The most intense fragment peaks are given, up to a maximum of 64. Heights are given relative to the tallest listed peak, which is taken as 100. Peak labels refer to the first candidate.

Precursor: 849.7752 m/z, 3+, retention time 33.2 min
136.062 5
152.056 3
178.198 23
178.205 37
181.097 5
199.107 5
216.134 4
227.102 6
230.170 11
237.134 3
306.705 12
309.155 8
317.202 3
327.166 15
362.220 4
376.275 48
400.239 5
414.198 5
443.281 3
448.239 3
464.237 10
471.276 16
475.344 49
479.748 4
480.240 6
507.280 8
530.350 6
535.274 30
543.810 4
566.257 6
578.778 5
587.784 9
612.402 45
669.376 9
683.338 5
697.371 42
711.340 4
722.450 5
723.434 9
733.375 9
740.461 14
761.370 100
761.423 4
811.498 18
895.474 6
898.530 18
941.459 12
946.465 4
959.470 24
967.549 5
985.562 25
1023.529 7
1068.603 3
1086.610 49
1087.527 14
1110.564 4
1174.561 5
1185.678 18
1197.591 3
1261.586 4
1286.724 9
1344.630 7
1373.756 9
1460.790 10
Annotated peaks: y1 +K(tmt) at 376.275; y2 +V at 475.344; y3 +H at 612.402; y3 2+ at 306.705; y4 +Q at 740.461; y5 +A at 811.498; y6 +S at 898.530; y7 +S at 985.562; y8 +T at 1086.610; y8 2+ at 543.810; y9 +V at 1185.678; y10 +T at 1286.724; y11 +S at 1373.756; y12 +S at 1460.790; b1 +(tmt)-S at 317.202; b2 +M(ox) at 464.237; b3 +A at 535.274; b5 +PE at 761.370; b7 +PT at 959.470; b8 +Q at 1087.527; b9 +S at 1174.561; b10 +S at 1261.586; y4-H2O at 722.450; y4-NH3 at 723.434; y4-NH3 2+ at 362.220; y7-H2O at 967.549; y8-H2O at 1068.603; b2-CH4SO at 400.239; b3-CH4SO at 471.276; b5-CH4SO at 697.371; b7-CH4SO at 895.474; b7-H2O at 941.459; b8-CH4SO at 1023.529; b9-CH4SO at 1110.564; b10-CH4SO at 1197.591; b11-H2O at 1344.630; a3 at 507.280; a5 at 733.375; internal PT-H2O at 181.097; internal PT at 199.107; internal PE at 227.102; internal HV at 237.134; internal PTQ-H2O at 309.155; internal PTQ at 327.166; internal PTQS at 414.198; intact tag at 230.170
Rank 1: (tmt)-SM(ox)APEPTQSSTVTSSAQHVK(tmt) (0.99)
Elemental formula: C101[13C]8H181N27[15N]2O38S | Monoisotopic mass: 2546.3052 Da | Explained intensity: 84% | Bonds covered: 17 of 19 | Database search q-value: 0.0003 | Source protein: Bridge-like lipid transfer protein family member 3B (Bltp3b, A2RSJ4) | Residues: 273-292 | Observed mass: 2546.304 Da | Order not shown by the fragments: P4-E5, P6-T7

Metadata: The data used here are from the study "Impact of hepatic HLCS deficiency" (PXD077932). Derived from Mus musculus. Recorded for this sample: run type: fraction series; material: liver; genotype: Hlcs floxed; time: 24 h fasted; tmt mix: eGFP-injected control and iCre-injected Hlcs liver knockout; fraction: 17. For digestion, trypsin was used. Acquired on Orbitrap Fusion Lumos with HCD.